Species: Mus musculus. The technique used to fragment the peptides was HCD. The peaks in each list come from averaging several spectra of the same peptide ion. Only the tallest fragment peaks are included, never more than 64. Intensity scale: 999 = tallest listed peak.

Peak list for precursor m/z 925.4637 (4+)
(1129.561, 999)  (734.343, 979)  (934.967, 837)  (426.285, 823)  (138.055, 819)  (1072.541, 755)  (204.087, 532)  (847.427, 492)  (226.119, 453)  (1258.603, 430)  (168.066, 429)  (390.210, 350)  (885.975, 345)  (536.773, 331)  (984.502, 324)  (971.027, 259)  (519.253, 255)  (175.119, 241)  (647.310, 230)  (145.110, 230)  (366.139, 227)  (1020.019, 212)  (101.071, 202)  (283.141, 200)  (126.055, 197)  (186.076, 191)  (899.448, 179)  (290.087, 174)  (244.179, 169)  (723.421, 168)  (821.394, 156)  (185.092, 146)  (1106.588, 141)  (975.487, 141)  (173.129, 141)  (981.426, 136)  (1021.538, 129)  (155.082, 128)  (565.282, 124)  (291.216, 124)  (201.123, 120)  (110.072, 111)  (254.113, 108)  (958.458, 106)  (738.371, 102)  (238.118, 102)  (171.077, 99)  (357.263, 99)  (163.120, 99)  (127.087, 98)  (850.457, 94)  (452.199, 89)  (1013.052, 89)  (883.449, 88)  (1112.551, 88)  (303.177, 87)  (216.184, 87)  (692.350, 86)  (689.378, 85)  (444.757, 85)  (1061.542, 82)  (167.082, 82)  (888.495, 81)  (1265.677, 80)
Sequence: [iTRAQ4plex]-VLS[Phospho]PAEC[Carbamidomethyl]PQLRPPGAAVATTSLEGPQLSQESQR [firm]
Mods: an iTRAQ 4-plex tag on the N-terminus, phosphorylation on S3 and carbamidomethylation on C7
Theoretical neutral mass: 3697.8257 Da
Order not shown by the fragments: S3-A5, P8-R11, P12-A15, T19-L22
Labelled peaks:
(1129.561, 999)[y10]  (734.343, 979)[y6]  (934.967, 837)[b16++]  (426.285, 823)[b3-H3PO4]  (138.055, 819)[unknown]  (1072.541, 755)[y9]  (204.087, 532)[unknown]  (847.427, 492)[y7]  (226.119, 453)[int(PQ)]  (1258.603, 430)[y11]  (168.066, 429)[unknown]  (390.210, 350)[y3]  (885.975, 345)[b16-H3PO4++]  (536.773, 331)[y9++]  (984.502, 324)[b17++]  (971.027, 259)[b18-H3PO4++]  (519.253, 255)[y4]  (175.119, 241)[y1]  (647.310, 230)[y5]  (145.110, 230)[tag ion]  (366.139, 227)[unknown]  (1020.019, 212)[b18++]  (101.071, 202)[imm(Q)]  (283.141, 200)[int(GPQ)]  (126.055, 197)[unknown]  (186.076, 191)[unknown]  (899.448, 179)[b15++]  (290.087, 174)[unknown]  (244.179, 169)[b1]  (723.421, 168)[b6-H3PO4]  (821.394, 156)[b6]  (185.092, 146)[unknown]  (1106.588, 141)[unknown]  (975.487, 141)[y8]  (173.129, 141)[int(SL-CO)]  (981.426, 136)[b7]  (1021.538, 129)[unknown]  (155.082, 128)[int(PG)]  (565.282, 124)[y10++]  (291.216, 124)[unknown]  (201.123, 120)[int(SL)]  (110.072, 111)[unknown]  (254.113, 108)[unknown]  (958.458, 106)[y8-NH3]  (738.371, 102)[b11++]  (238.118, 102)[unknown]  (171.077, 99)[unknown]  (357.263, 99)[b2]  (163.120, 99)[unknown]  (127.087, 98)[int(PG-CO)]  (850.457, 94)[b15-H3PO4++]  (452.199, 89)[unknown]  (1013.052, 89)[unknown]  (883.449, 88)[b7-H3PO4]  (1112.551, 88)[unknown]  (303.177, 87)[y2]  (216.184, 87)[a1]  (692.350, 86)[b5]  (689.378, 85)[b11-H3PO4++]  (444.757, 85)[unknown]  (1061.542, 82)[b19-H2O++]  (167.082, 82)[unknown]  (888.495, 81)[unknown]  (1265.677, 80)[unknown]